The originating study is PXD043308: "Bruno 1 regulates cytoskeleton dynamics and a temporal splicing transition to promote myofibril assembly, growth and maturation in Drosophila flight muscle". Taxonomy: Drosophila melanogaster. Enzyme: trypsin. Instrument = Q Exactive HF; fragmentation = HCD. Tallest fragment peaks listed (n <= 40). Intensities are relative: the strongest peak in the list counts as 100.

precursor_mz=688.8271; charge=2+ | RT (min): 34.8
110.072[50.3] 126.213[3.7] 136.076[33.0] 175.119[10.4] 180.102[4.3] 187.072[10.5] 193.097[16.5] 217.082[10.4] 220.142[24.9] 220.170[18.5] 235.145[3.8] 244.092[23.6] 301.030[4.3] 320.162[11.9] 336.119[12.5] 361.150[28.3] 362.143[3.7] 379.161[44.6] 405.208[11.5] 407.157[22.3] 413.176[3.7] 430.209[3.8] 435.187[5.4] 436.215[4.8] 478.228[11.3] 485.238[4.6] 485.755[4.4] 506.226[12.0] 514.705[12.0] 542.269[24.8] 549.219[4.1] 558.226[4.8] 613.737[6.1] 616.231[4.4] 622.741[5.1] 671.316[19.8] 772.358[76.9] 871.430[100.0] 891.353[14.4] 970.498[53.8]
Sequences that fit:
* ADGYVVTEHTER, 99%
Modified residues: none
Calculated mass: 1375.6368 Da
Explained intensity: 75%
Bonds covered: 9 of 11
Protein match: Probable glutamine--tRNA ligase (GlnRS, Q9Y105)
Protein's organism: Drosophila melanogaster
Measured neutral mass: 1375.640 Da
Labelled peaks: {"y7": 871.43, "y6": 772.36, "y8": 970.50, "immonium H": 110.07, "a4": 379.16, "immonium Y": 136.08, "y4": 542.27, "b3": 244.09, "b4": 407.16, "y5": 671.32, "internal DGY": 336.12, "b5": 506.23, "internal GYV": 320.16, "y3": 405.21, "a5": 478.23, "b2": 187.07, "y1": 175.12, "internal DGYV": 435.19, "y7 2+": 436.22, "y8 2+": 485.76}